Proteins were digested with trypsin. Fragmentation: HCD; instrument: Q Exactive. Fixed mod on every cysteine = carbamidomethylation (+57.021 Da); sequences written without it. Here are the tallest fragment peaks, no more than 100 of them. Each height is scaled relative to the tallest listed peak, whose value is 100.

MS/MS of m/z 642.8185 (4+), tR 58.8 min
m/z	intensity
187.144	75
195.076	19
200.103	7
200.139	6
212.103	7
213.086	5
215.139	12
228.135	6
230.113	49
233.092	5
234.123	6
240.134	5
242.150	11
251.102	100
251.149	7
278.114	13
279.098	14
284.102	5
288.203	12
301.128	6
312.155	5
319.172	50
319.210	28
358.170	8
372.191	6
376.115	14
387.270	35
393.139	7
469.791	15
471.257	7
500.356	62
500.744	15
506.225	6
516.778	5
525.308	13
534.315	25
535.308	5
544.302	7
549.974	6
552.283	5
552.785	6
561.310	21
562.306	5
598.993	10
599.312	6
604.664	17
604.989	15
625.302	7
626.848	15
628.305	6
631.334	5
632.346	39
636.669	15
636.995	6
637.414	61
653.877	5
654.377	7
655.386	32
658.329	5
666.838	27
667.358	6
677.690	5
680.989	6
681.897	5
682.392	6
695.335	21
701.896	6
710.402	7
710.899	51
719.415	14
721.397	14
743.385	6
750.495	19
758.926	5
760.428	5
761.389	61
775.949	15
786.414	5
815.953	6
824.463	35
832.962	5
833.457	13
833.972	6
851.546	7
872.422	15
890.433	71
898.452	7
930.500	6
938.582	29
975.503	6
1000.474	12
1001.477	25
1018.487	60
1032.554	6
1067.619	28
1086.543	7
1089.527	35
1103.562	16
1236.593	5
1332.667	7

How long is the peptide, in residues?
Length: 21 residues.

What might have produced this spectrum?
TQQLLHPVDWNFAQEEAK(gg)GSR (very high)

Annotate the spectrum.
- 890.433: y7
- 761.389: y6
- 1018.487: y8
- 319.172: y3
- 230.113: b2
- 632.346: y5
- 1089.527: y9
- 666.838: b11++
- 561.310: y4
- 500.744: y8-H2O++
- 872.422: y7-H2O
- 721.397: b6
- 1000.474: y8-H2O
- 358.170: b3
- 212.103: b2-H2O
- 471.257: b4
- 1332.667: b11
- 1032.554: b9
- 372.191: y6-H2O++
- 743.385: y6-H2O
- 312.155: int. PVD
- 658.329: b11-NH3++
- 516.778: b9++
- 213.086: b2-NH3
- 1236.593: y10

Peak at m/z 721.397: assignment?
The ion observed at m/z 721.397 is b6. It represents the first 6 residues (TQQLLH), charge 1+.

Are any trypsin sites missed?
Zero missed sites.

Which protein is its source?
Protein CLN8 (Cln8, Q9QUK3), residues 254 to 274.